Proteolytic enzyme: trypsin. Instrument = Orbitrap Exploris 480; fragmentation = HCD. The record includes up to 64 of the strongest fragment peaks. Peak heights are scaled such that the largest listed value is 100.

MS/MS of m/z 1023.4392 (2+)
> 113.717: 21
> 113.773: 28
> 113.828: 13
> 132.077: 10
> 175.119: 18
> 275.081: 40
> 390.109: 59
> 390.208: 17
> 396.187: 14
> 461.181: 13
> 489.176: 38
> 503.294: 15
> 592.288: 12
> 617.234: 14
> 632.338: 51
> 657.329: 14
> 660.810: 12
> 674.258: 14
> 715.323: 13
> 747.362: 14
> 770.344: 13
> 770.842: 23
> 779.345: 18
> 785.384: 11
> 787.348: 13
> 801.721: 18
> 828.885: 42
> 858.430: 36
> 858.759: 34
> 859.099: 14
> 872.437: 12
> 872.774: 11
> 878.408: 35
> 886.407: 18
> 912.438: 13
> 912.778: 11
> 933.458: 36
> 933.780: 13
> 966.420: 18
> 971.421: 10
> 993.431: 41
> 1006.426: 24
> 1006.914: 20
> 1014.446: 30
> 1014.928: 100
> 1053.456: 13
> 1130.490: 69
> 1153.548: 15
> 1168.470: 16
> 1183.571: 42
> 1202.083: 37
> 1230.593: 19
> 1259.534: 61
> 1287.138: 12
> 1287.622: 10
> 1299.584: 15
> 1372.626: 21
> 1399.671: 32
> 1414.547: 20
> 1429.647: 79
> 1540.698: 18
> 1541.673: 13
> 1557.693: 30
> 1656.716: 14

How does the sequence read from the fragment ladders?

For precursor m/z 1023.4392 and charge 2+: neutral mass 2044.864 Da.

From the C-terminus, the y series, with water plus one proton (19.018) as its origin:
y1 175.119: +156.101 = R
y3 390.208: +215.089 = a gap consistent with N + T, or Q + S
y4 503.294: +113.086 = L/I
y5 632.338: +129.044 = E
y6 747.362: +115.024 = D
y7 878.408: +131.046 = M
y8 993.431: +115.023 = D
y9 1130.490: +137.059 = H
y10 1259.534: +129.044 = E
y11 1372.626: +113.092 = L/I
y12 1429.647: +57.021 = G
y13 1557.693: +128.046 = Q
Interval from the last y ion to the full peptide (MH+): 488.18 = unidentified residues

b series, N-terminal end first, starting from the mass of a proton (1.007):
b2 275.081: +274.074 = a gap consistent with C(+57.02) + N
b3 390.109: +115.028 = D
b4 489.176: +99.067 = V
b5 617.234: +128.058 = Q
b6 674.258: +57.024 = G
b7 787.348: +113.090 = L/I
b9 1053.456: +266.108 = a gap consistent with E + H
b10 1168.470: +115.014 = D
b12 1414.547: +246.077 = a gap consistent with D + M

These singly charged ions give only part of the sequence: (274.074 Da)DVQGLEHDMDEL(215.089 Da)R. I and L are not distinguished.

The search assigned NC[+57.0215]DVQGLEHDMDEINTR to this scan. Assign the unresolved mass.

- NC[+57.0215]: calculated 274.074, observed 274.074
- NT: calculated 215.091, observed 215.089
Whole peptide: calculated 2044.858 Da, measured 2044.864.

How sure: 99%
Fragment annotation:
ion	m/z
y1	175.119
y3	390.208
y4	503.294
y5	632.338
y6	747.362
y7	878.408
y8	993.431
y9	1130.490
y10	1259.534
y11	1372.626
y12	1429.647
y12^2	715.323
y13	1557.693
y13^2	779.345
y14^2	828.885
y15^2	886.407
y16^2	966.420
b2	275.081
b3	390.109
b4	489.176
b5	617.234
b6	674.258
b7	787.348
b9	1053.456
b10	1168.470
b12	1414.547
y13-NH3	1540.698
y13-H2O^2	770.344
y13-NH3^2	770.842
a4	461.181
p-H2O^2	1014.446
p-NH3^2	1014.928